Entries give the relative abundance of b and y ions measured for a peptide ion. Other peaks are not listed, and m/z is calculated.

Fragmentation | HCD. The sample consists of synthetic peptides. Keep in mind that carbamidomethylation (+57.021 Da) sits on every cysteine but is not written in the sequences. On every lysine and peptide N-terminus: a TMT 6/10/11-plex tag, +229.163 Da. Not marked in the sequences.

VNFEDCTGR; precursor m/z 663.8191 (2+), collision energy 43
175.119 49 y1
232.140 16 y2
329.239 44 b1
333.188 13 y3
443.282 50 b2
493.219 100 y4
590.350 30 b3
608.246 21 y5
719.393 17 b4
737.288 5 y6
834.419 37 b5
884.357 7 y7
994.450 4 b6
998.400 13 y8

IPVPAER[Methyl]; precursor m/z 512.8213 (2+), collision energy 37
189.135 27 y1
243.637 1 y4(2+)
343.254 44 b1
440.307 3 b2
486.267 9 y4
539.375 18 b3
585.336 2 y5
682.388 100 y6
707.465 4 b5
836.508 7 b6

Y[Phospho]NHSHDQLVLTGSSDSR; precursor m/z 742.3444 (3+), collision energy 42
175.119 40 y1
262.151 100 y2
362.654 11 b3(2+)
406.171 7 b4(2+)
473.200 12 b1
474.700 13 b5(2+)
532.213 86 b6(2+)
551.242 4 y5
587.243 30 b2
596.243 69 b7(2+)
608.263 19 y6
652.785 16 b8(2+)
709.311 22 y7
724.302 27 b3
811.334 11 b4
822.395 39 y8
921.464 26 y9
1034.548 14 y10
1162.606 12 y11
1277.633 7 y12

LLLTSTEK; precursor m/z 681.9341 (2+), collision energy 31
343.254 100 b1
376.276 46 y1
456.338 89 b2
505.318 17 y2
569.422 69 b3
606.366 21 y3
670.470 32 b4
693.398 49 y4
757.502 13 b5
794.446 90 y5
858.550 8 b6
907.530 66 y6
987.592 17 b7
1020.614 69 y7

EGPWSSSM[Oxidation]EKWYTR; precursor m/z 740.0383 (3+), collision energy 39
175.119 100 y1
276.167 17 y2
359.213 87 b1
416.234 71 b2
439.230 13 y3
491.787 29 y5(2+)
513.287 10 b3
556.309 10 y6(2+)
625.309 19 y4
699.366 29 b4
786.398 19 b5
797.403 6 b10(2+)
873.430 10 b6
890.442 6 b11(2+)
960.462 8 b7
982.567 6 y5
1022.498 4 b13(2+)
1111.610 4 y6

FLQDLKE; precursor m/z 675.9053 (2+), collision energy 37
148.060 7 y1
377.239 64 b1
490.323 35 b2
505.318 28 y2
602.379 27 b6(2+)
618.402 87 y3
733.408 100 b4
846.492 17 b5
861.488 24 y5
974.572 35 y6

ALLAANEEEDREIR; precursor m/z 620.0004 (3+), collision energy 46
175.119 68 y1
287.177 23 y4(2+)
288.203 59 y2
301.207 69 b1
344.690 10 y5(2+)
409.212 4 y6(2+)
414.291 100 b2
417.246 22 y3
473.733 3 y7(2+)
527.375 89 b3
573.347 9 y4
595.276 1 y9(2+)
598.413 61 b4
630.794 2 y10(2+)
666.313 2 y11(2+)
669.450 19 b5
688.374 1 y5
721.378 3 b11(2+)
722.855 1 y12(2+)
783.493 7 b6
912.535 1 b7

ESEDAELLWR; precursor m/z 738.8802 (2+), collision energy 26
175.119 57 y1
359.213 30 b1
361.198 9 y2
446.245 7 b2
474.282 6 y3
575.287 11 b3
587.366 43 y4
690.314 91 b4
761.352 10 b5
787.446 100 y6
890.394 69 b6
902.473 13 y7
1003.478 51 b7
1031.516 9 y8
1116.562 72 b8
1118.548 29 y9
1302.641 18 b9

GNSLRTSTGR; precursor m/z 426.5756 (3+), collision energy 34
175.119 47 y1
232.140 11 y2
333.188 22 y3
339.188 8 y6(2+)
379.230 35 b5(2+)
395.730 9 y7(2+)
401.235 22 b2
420.220 46 y4
439.246 10 y8(2+)
488.267 100 b3
521.268 76 y5
523.793 30 b8(2+)
552.304 61 b9(2+)
601.351 19 b4

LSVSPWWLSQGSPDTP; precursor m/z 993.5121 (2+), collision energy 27
116.071 9 y1
217.118 37 y2
429.198 100 y4
430.286 11 b2
516.230 12 y5
529.355 23 b3
573.251 11 y6
616.387 61 b4
701.310 9 y7
788.342 12 y8
899.519 54 b6
1085.598 56 b7
1198.682 67 b8
1285.714 33 b9
1413.773 28 b10
1470.794 23 b11
1557.826 79 b12

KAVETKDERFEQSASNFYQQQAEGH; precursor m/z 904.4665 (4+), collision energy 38
156.077 100 y1
213.098 61 y2
294.218 2 b1(2+)
329.736 2 b2(2+)
342.141 19 y3
379.270 2 b3(2+)
413.178 19 y4
487.308 4 b7(3+)
541.237 4 y5
582.356 2 b9(3+)
587.428 8 b1
658.465 3 b2
672.945 2 b6(2+)
674.393 6 b11(3+)
717.079 5 b12(3+)
730.458 43 b7(2+)
746.090 3 b13(3+)
757.534 3 b3
769.769 6 b14(3+)
794.979 4 b8(2+)
797.354 3 y7
798.779 11 b15(3+)
836.794 63 b16(3+)
885.816 28 b17(3+)
940.171 11 b18(3+)
960.417 3 y8
982.857 15 b19(3+)
1011.085 3 b11(2+)
1025.543 7 b20(3+)
1068.229 2 b21(3+)
1075.115 2 b12(2+)
1197.665 4 b15(2+)
1254.687 20 b16(2+)
1328.221 7 b17(2+)
1409.753 3 b18(2+)
1473.782 2 b19(2+)

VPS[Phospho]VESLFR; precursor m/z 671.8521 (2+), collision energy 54
175.119 93 y1
322.187 16 y2
329.239 100 b1
435.271 9 y3
522.303 26 y4
651.346 4 y5
750.414 4 y6

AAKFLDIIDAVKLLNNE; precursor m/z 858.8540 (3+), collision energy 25
262.103 9 y2
365.255 4 b3(2+)
376.146 18 y3
438.789 3 b4(2+)
489.230 11 y4
495.331 12 b5(2+)
552.845 100 b6(2+)
565.343 3 y8(2+)
602.314 15 y5
609.387 27 b7(2+)
665.929 47 b8(2+)
723.442 70 b9(2+)
758.961 32 b10(2+)
808.495 41 b11(2+)
959.572 23 y6
987.124 48 b12(2+)
1043.666 31 b13(2+)
1058.641 10 y7
1100.208 48 b14(2+)
1104.682 2 b6
1129.678 23 y8
1137.677 2 y16(2+)
1157.229 12 b15(2+)
1244.705 19 y9
1330.850 2 b8
1357.789 8 y10
1470.873 22 y11
1585.900 2 y12